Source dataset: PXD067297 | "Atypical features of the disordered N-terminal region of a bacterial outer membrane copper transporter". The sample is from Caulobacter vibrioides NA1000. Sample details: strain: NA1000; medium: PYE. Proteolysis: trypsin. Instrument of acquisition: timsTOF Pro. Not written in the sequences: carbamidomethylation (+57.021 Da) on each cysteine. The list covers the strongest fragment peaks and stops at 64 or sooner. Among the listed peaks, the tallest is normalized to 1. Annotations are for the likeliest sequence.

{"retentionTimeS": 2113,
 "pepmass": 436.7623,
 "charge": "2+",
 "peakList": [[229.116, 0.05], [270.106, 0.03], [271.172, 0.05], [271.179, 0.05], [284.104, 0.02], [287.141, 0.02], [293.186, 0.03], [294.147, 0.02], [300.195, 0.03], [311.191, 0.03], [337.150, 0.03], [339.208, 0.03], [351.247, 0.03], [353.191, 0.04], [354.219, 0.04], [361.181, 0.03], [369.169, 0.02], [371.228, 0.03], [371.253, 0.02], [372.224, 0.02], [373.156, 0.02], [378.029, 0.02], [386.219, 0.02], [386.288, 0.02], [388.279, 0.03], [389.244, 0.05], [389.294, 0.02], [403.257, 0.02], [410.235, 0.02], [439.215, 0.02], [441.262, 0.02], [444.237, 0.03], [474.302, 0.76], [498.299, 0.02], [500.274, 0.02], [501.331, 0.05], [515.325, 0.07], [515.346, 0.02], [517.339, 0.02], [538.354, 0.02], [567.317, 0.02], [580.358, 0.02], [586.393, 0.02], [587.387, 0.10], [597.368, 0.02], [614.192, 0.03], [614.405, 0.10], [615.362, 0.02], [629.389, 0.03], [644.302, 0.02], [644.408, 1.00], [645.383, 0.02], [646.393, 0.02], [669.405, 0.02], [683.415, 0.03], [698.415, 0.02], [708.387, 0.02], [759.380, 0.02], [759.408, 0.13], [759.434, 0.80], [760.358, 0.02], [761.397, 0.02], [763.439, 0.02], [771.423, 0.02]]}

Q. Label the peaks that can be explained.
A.
* 229.116 = b2
* 271.179 = y2-NH3
* 474.302 = y4
* 567.317 = b6-H2O
* 587.387 = y5
* 644.408 = y6
* 759.434 = y7

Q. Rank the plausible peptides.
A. LDGLSVLR - 0.99

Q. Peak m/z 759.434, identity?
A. At m/z 759.434 the ion is y7, which denotes the last 7 residues (DGLSVLR), charge 1+.

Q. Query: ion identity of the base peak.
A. m/z 644.408: y6, the last 6 residues (GLSVLR), charge 1+.